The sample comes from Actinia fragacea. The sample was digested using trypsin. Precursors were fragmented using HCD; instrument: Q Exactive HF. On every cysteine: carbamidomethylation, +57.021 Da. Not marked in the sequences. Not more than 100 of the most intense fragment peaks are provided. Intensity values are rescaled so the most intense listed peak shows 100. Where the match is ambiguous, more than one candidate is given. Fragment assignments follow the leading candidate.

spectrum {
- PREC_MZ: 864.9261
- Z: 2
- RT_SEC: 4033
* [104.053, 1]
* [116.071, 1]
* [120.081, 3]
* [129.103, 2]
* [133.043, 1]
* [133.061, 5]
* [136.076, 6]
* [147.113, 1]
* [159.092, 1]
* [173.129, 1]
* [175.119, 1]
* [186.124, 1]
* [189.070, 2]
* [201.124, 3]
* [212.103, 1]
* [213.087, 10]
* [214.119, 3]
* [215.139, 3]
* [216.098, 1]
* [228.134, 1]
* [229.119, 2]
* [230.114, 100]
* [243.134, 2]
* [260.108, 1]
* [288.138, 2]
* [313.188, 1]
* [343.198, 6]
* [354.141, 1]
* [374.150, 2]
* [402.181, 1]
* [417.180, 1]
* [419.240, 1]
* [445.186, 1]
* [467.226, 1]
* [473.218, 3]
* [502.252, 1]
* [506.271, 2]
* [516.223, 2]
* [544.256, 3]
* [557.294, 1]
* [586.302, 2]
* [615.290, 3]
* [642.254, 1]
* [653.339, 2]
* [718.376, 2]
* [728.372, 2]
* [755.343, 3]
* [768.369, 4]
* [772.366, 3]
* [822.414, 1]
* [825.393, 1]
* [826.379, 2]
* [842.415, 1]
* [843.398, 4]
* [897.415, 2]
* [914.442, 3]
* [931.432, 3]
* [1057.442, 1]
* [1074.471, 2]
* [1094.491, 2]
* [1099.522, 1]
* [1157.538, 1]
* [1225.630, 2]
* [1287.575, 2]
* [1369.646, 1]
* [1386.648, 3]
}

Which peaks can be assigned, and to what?
104.053 is M immonium; 133.043 is C(cam) immonium; 133.061 is y1; 186.124 is int(VN-CO); 189.070 is b2; 201.124 is int(VE-CO); 212.103 is y2-H2O; 213.087 is y2-NH3; 214.119 is int(VN); 228.134 is int(NL); 229.119 is int(VE); 230.114 is y2; 260.108 is int(CV); 288.138 is b3; 313.188 is int(VNV); 343.198 is y3; 374.150 is int(CVN); 402.181 is int(AACV); 417.180 is b4; 445.186 is int(ACVN); 473.218 is int(CVNV); 642.254 is b6-NH3; 755.343 is b7-NH3; 772.366 is b7; 825.393 is b8-H2O; 826.379 is b8-NH3; 843.398 is b8; 897.415 is b9-NH3; 914.442 is b9; 1057.442 is b10-NH3; 1074.471 is b10; 1287.575 is b12; 1386.648 is b13

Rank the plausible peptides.
  GMVEQNLAACVNVIPN 99%

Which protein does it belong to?
Protein CutA homolog (LOC116297729, A0A6P8I2X6, Actinia tenebrosa), residues 52 to 67.